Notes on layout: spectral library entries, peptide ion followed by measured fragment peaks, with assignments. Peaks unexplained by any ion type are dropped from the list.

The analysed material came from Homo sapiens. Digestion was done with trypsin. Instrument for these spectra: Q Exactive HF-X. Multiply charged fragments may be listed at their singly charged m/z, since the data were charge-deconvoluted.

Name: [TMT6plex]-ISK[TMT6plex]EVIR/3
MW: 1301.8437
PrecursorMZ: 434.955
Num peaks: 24
102.055 97 imm. E
112.087 63 imm. R-NH3
157.109 16 y1-H2O
158.093 95 y1-NH3
175.119 592 y1
230.171 548 cleaved tag
271.177 55 y2-NH3
288.204 53 y2
315.260 52 a1
343.255 60 b1
387.272 78 y3
516.315 26 y4
574.341 23 internal-SK[TMT6plex]E
673.409 21 internal-SK[TMT6plex]EV
759.551 27 a3
787.546 126 b3
888.593 207 a4
916.589 656 b4
960.606 113 y6
987.663 181 a5
1015.658 323 b5
1100.747 45 a6
1128.751 26 b6
1302.853 999 precursor
Assignment confidence: 0.95

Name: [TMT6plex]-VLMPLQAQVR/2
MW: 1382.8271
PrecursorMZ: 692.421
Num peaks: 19
101.071 77 imm. Q
112.087 24 imm. R-NH3
158.093 52 y1-NH3
175.119 193 y1
230.171 999 cleaved tag
257.162 30 y2-NH3
301.245 127 a1
329.240 192 b1
442.323 131 b2
545.369 25 a3
573.365 140 b3
670.418 28 b4
783.503 43 b5
794.453 22 y7-NH3
811.481 115 y7
911.561 22 b6
942.521 60 y8
1055.606 94 y9
1383.837 148 precursor
Assignment confidence: 0.99

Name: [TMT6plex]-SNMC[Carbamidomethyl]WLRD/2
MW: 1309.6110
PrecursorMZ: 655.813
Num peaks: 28
104.053 69 imm. M
112.087 106 imm. R-NH3
133.043 156 imm. C(cam)
159.092 620 imm. W
230.171 999 cleaved tag
273.120 175 y2-NH3
289.208 66 a1
290.147 60 y2
317.203 108 b1
386.205 34 y3-NH3
403.231 43 y3
403.251 31 a2
406.123 39 internal-NMC[Carbamidomethyl]
431.246 203 b2
460.203 21 internal-C[Carbamidomethyl]WL
534.292 92 a3
562.287 238 b3
646.810 22 precursor-H2O(2+)
694.323 158 a4
722.319 507 b4
749.343 38 y5
880.402 143 a5
908.398 178 b5
994.425 64 y7
1021.485 45 b6
1149.589 32 a7
1177.582 96 b7
1310.622 790 precursor
Assignment confidence: 0.99